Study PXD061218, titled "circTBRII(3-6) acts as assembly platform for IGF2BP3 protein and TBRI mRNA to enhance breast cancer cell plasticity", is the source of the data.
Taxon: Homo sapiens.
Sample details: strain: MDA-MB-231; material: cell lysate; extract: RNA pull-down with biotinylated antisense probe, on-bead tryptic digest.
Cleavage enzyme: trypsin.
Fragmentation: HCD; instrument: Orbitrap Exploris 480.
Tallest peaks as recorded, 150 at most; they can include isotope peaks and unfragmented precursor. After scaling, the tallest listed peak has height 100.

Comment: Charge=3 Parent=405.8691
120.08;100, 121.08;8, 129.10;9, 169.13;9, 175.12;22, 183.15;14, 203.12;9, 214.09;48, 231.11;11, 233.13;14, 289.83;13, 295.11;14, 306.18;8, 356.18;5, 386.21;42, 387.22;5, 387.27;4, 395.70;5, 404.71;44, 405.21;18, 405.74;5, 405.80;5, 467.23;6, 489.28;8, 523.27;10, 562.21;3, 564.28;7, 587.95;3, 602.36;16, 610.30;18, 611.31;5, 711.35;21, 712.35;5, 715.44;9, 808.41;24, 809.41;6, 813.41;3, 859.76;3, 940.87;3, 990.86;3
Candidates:
* FM[+15.9949]LPTSHPNR, probability 0.99
Mods: oxidation on M2
Calculated monoisotopic mass: 1214.5866 Da
Error: -1.0 ppm
Share of listed intensity explained: 53%
Backbone bonds with an ion: 7 of 9
Protein match: Acetyl-CoA carboxylase 1 (ACACA, Q13085)
Residues: 1182-1191
Residues the ladder does not order: F1-M2, P8-N9
Fragment assignments:
imm F	120.08
y3	386.21
y7	808.41
y1	175.12
y6	711.35
y5	610.30
b2	295.11
b2-CH4SO	231.11
y4	523.27
imm F+i	121.08
y7+i	809.41
y7-H2O²⁺	395.70
y6²⁺	356.18
y6+i	712.35
y3+i	387.22